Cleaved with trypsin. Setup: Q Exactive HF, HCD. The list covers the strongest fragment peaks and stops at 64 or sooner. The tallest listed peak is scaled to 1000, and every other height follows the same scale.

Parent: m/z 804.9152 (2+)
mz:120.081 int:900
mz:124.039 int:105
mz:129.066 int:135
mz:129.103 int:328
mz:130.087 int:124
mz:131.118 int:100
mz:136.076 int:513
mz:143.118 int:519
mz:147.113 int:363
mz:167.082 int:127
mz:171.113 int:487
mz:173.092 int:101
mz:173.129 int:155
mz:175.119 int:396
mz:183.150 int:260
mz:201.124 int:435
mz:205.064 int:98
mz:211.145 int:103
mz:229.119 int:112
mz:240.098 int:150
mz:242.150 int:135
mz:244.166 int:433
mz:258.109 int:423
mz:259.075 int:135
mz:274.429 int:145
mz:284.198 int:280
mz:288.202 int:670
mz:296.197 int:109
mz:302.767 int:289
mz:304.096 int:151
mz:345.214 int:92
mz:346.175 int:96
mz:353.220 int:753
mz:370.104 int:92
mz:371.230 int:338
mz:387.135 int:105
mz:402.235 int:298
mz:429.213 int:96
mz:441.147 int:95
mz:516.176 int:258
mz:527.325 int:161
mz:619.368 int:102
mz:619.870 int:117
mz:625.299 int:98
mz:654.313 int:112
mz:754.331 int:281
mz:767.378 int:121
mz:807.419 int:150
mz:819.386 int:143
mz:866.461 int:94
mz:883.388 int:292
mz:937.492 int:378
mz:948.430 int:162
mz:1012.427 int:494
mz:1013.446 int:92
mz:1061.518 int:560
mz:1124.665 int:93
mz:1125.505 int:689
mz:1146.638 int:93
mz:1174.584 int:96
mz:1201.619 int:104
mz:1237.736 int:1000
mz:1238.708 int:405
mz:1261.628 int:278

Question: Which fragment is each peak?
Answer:
147.113: y1+
244.166: y2+
625.299: y5+
883.388: y7+
1012.427: y8+
1125.505: y9+
171.113: b2+
284.198: b3+
371.230: b4+
129.103: y1-H2O+
130.087: y1-NH3+
819.386: y7-CH4SO+
948.430: y8-CH4SO+
1061.518: y9-CH4SO+
1261.628: y11-CH4SO+
654.313: y11-H2O++
353.220: b4-H2O+
143.118: a2+
120.081: Imm-F

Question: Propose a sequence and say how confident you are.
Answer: GILSILEEESM[Oxidation]FPK
Conf.: firm

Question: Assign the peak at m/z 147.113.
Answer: m/z 147.113 represents y1+, namely the last residue (K), charge 1+.